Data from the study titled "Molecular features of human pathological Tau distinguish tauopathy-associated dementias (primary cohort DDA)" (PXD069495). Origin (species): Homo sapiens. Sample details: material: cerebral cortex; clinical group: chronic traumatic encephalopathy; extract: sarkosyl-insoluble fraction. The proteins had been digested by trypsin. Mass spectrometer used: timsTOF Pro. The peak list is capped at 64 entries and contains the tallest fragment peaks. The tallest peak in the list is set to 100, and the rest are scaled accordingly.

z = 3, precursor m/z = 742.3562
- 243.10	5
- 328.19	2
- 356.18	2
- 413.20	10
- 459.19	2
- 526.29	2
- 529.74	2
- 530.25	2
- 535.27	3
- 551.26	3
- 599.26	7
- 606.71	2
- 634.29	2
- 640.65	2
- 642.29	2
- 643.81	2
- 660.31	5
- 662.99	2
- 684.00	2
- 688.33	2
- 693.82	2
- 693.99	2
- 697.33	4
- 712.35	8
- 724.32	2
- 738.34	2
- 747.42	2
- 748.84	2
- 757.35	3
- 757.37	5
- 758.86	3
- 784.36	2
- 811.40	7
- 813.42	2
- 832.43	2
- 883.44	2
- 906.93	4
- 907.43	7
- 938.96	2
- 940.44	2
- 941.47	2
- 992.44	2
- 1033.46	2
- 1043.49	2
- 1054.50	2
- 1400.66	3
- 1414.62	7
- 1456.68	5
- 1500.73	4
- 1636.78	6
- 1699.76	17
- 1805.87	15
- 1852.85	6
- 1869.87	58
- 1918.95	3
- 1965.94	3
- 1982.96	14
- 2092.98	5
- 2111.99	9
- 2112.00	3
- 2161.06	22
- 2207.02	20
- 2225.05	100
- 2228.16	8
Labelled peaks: b2+ (243.10), a3+ (328.19), b3+ (356.18), b4+ (413.20), b5+ (526.29), y4-CH4SO+ (535.27), y4+ (599.26), b11-H2O++ (634.29), y10++ (660.31), y5+ (712.35), y6-CH4SO+ (747.42), b13-NH3++ (748.84), b13++ (757.35), y12-H2O++ (784.36), y6+ (811.40), y14++ (906.93), y14++ isotope (907.43), y7+ (940.44), b9+ (1043.49), y8+ (1054.50), b12+ (1414.62), y11+ (1456.68), y13+ (1699.76), y15-CH4SO+ (1805.87), y15-NH3+ (1852.85), y15+ (1869.87), y16-CH4SO+ (1918.95), y16-NH3+ (1965.94), y16+ (1982.96), y17+ (2111.99), p+ (2225.05)
Match: (+42.01)-AELGLNEHHQNEVINYM(+15.99)R (99%)
Formula: C94H145N29O32S | Theoretical neutral mass: 2224.0331 Da | Error: +6.1 ppm | Matched intensity: 72% | Bond coverage: 13 of 17 | Source protein: Leucine zipper transcription factor-like protein 1 (LZTFL1, Q9NQ48) | Location: 2-19 | Protein's organism: Homo sapiens | Precursor neutral mass: 2224.047 Da | Stretches of unproven order: N6-E7, N15-R18